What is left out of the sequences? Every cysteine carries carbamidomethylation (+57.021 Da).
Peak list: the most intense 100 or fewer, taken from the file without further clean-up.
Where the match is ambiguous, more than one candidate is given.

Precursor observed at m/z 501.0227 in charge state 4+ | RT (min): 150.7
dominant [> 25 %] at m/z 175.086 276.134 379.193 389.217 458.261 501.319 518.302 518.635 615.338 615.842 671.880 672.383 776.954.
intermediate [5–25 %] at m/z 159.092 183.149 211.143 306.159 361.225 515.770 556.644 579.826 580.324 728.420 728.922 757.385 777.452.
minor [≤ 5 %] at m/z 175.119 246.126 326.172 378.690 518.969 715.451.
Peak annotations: 615.338 -> y11++, 671.880 -> y12++, 518.302 -> y14+++, 518.635 -> y14+++ isotope, 672.383 -> y12++ isotope, 615.842 -> y11++ isotope, 776.954 -> y14++, 458.261 -> y8++, 306.159 -> a2, 728.420 -> y13++, 556.644 -> y15+++, 183.149 -> internal PL-CO, 159.092 -> imm. W, 515.770 -> y9++, 777.452 -> y14++ isotope, 579.826 -> y10++, 211.143 -> internal PL, 728.922 -> y13++ isotope, 580.324 -> y10++ isotope, 326.172 -> internal DPL, 518.969 -> y14+++ 2nd isotope, 175.119 -> y1
Likeliest peptide: FWDPLLAKDTNGALQRR (99%)
Modifications: none; Formula: C90H141N27O25; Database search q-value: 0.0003; Taxon: Pseudomonas putida; Observed mass: 2000.062 Da; Order taken from the database: F1-W2, T10-R16

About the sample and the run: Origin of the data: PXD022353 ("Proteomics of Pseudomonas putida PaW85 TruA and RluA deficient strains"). Taxon: Pseudomonas putida KT2440. The sample: strain: PaW85 (KT2440 isogenic); material: whole cells; genotype: rluA deletion; medium: M9 glucose + casamino acids; time: mid-log phase. Proteins were proteolysed with trypsin. Mass spectrometer used: LTQ Orbitrap XL.